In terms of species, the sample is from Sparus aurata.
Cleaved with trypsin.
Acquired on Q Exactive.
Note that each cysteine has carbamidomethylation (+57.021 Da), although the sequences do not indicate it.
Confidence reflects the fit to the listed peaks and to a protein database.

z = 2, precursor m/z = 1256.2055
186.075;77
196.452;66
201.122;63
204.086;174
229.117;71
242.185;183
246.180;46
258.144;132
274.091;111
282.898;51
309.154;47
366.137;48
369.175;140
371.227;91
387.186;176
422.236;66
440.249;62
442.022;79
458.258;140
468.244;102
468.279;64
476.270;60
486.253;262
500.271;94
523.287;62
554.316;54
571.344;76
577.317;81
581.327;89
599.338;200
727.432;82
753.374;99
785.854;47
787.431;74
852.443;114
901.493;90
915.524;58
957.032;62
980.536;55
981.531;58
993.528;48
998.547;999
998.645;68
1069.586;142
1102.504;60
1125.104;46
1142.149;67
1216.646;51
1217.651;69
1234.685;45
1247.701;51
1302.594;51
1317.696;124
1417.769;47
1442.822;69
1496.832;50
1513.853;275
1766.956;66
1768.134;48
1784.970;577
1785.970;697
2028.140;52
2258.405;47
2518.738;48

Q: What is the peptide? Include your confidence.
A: {"VETGVLKPGTLVTFAPPNLTTEVK": "near certain"}

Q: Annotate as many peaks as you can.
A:
y2 246.180
y4 476.270
y5 577.317
y8 901.493
y9 998.547
y10 1069.586
y11 1216.646
y12 1317.696
y17 1784.970
y18++ 957.032
y22++ 1142.149
b2 229.117
b4 387.186
b5 486.253
b6 599.338
b7 727.432
b14 1442.822
b15 1513.853
y4-H2O 458.258
y9-H2O 980.536
y17-H2O 1766.956
b4-H2O 369.175
b5-H2O 468.244
b6-H2O 581.327
b15-NH3 1496.832
b22-NH3++ 1125.104
a2 201.122
a6 571.344
internal LK 242.185
internal TGV 258.144
internal PPN 309.154
internal TGVL 371.227
internal PPNL 422.236
internal PGTLV 468.279
internal PPNLT 523.287
y9-H2O isotope 981.531
y11 isotope 1217.651
y17 isotope 1785.970

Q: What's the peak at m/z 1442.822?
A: m/z 1442.822 corresponds to b14, i.e. the first 14 residues (VETGVLKPGTLVTF), charge 1+.

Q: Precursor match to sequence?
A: The calculated m/z comes out at 1256.2071, for an error of -1.3 ppm.

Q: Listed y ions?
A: y2, y4, y5, y8, y9, y10, y11, y12, y17, y18 and y22.